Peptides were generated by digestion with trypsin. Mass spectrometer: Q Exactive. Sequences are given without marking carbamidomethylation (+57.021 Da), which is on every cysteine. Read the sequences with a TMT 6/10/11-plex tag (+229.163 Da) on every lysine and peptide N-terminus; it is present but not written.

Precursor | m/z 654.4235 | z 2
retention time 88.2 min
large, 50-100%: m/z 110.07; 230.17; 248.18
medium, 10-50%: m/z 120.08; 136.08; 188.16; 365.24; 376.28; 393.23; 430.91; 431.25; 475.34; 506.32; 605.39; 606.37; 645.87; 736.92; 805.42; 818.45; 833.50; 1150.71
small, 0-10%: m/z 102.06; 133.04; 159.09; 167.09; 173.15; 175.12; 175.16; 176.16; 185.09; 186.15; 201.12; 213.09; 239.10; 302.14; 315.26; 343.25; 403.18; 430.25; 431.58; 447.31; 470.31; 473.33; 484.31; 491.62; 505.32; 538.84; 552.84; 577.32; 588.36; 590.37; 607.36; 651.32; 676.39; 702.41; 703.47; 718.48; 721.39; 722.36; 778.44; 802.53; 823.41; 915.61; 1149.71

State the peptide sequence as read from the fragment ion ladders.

With m/z 654.4235 and charge 2+, the precursor has a neutral mass of 1306.832 Da.

Starting from water plus a proton (19.018), the y series reads from the C-terminus:
y1 376.28: +357.26 = K(+229.16)
y2 475.34: +99.06 = V
y3 590.37: +115.03 = D
y5 802.53: +212.16 = a gap, perhaps L/I + V
y6 915.61: +113.08 = L/I
Difference between MH+ and the last y ion: 392.23 = Y with the terminal +229.16

b ladder from the N-terminus, baseline proton = 1.007:
b1 393.23: +392.22 = Y with the terminal +229.16
b2 506.32: +113.09 = L/I
b3 605.39: +99.07 = V
b4 718.48: +113.09 = L/I
b5 833.50: +115.02 = D
(MH+ - H2O) less the final b ion: 456.33 = a gap, perhaps K(+229.16) + V

The spectrum is assigned to YLVLDVK, calculated mass 1306.827 Da. The steps do not tell L from I, so the letters chosen there are not shown by the ladders.

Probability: 99%
Fragment ions: 376.28 [y1], 475.34 [y2], 590.37 [y3], 802.53 [y5], 915.61 [y6], 393.23 [b1], 506.32 [b2], 605.39 [b3], 718.48 [b4], 833.50 [b5], 365.24 [a1], 136.08 [Y immonium], 230.17 [cleaved tag]